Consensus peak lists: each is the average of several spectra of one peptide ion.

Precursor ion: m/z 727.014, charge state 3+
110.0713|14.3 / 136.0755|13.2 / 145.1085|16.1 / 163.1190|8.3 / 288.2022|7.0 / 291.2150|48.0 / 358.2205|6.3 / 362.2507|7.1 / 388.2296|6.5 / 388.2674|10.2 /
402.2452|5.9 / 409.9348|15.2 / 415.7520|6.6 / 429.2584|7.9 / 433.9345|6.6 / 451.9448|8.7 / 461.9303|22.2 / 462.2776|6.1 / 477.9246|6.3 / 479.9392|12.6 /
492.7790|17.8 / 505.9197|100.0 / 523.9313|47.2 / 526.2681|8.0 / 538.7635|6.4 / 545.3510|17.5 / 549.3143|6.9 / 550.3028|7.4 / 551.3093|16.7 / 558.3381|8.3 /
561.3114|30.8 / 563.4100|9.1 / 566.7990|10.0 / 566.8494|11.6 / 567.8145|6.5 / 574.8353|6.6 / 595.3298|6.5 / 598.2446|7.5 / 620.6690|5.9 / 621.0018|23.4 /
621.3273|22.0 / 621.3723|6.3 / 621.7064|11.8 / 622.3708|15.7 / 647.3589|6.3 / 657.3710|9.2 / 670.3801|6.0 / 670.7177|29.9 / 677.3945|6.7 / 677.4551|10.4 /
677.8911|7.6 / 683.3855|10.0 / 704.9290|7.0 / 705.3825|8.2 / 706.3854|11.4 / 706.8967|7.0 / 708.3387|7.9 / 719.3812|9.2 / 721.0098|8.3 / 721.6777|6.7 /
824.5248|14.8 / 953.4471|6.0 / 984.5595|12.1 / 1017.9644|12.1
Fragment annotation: 291.2150 = y1 +K(+144.10) | 563.4100 = y2 +K(+144.10) | 677.4551 = y3 +N | 824.5248 = y4 +F | 984.5595 = y5 +C(+57.02) | 492.7790 = y5++ | 561.3114 = y6++ +H | 953.4471 = y13++ | 598.2446 = b9++ | 721.0098 = p-H2O+++ | 110.0713 = Imm-H | 136.0755 = Imm-Y | 145.1085 = intact tag
Best match: (+144.10)-EGC(+57.02)SYTSEHC(+57.02)FNK(+144.10)K(+144.10)
Confidence: 0.99
Runners-up: none in contention
PTMs: an iTRAQ 4-plex tag on the N-terminus, carbamidomethylation on C3, carbamidomethylation on C10, an iTRAQ 4-plex tag on K13 and an iTRAQ 4-plex tag on K14
Chemical formula: C84[13C]9H143N24[15N]3O29S2
Cleavages seen: 7 of 13
Order taken from the database: G2-E8

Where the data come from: The material is from Plasmodium falciparum. The fragments were produced by HCD.